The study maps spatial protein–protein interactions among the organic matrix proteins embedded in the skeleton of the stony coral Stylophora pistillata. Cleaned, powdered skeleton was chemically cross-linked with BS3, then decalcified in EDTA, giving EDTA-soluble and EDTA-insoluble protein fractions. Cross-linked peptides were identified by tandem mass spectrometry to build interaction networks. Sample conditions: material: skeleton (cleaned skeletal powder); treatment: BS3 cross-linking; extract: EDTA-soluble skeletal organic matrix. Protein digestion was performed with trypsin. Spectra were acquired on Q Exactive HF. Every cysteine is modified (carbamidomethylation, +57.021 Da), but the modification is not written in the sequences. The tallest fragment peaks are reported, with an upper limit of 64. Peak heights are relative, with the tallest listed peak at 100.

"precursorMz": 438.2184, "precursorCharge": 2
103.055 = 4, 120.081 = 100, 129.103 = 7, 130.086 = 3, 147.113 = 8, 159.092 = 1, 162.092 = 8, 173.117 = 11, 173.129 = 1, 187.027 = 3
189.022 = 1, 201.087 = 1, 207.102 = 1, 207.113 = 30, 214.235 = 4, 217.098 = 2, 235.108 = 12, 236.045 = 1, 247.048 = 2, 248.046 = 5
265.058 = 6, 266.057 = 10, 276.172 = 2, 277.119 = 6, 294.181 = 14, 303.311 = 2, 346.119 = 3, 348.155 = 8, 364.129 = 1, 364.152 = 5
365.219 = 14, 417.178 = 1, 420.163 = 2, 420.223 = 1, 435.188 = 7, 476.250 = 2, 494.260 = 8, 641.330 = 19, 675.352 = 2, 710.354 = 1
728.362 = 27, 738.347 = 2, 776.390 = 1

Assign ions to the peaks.
147.113 [y1 +K], 294.181 [y2 +F], 365.219 [y3 +A], 494.260 [y4 +E], 641.330 [y5 +F], 728.362 [y6 +S], 235.108 [b2 +FS], 129.103 [y1-H2O], 130.086 [y1-NH3], 276.172 [y2-H2O], 476.250 [y4-H2O], 710.354 [y6-H2O], 217.098 [b2-H2O], 207.113 [a2], 201.087 [internal-EA], 277.119 [internal-FE], 348.155 [internal-FEA], 364.152 [internal-SFE], 435.188 [internal-SFEA], 120.081 [F immonium]

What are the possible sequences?
- FSFEAFK | 0.99

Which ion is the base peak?
Peak at m/z 120.081, assigned F immonium: the immonium ion of phenylalanine.